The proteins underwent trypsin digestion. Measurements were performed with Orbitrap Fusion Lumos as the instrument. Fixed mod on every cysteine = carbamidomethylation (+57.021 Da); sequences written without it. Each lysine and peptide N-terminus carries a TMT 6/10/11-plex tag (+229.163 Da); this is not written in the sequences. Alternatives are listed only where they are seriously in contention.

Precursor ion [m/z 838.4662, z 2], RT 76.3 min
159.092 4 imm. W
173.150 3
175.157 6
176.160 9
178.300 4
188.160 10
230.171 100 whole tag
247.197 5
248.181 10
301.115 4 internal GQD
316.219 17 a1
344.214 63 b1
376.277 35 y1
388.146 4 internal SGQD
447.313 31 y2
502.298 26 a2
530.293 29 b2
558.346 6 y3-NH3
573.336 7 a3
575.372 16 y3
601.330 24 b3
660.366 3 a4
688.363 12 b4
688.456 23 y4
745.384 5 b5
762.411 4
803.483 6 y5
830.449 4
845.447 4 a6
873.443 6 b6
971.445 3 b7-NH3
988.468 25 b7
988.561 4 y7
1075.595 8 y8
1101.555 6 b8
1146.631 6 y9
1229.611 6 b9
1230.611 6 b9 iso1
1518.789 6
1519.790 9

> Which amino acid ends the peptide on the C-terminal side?
K = lysine.

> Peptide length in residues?
11 amino acid residues.

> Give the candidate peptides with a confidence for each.
  NWASGQDLQAK (prob. 99%)

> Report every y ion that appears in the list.
y1, y2, y3, y4, y5, y7, y8 and y9.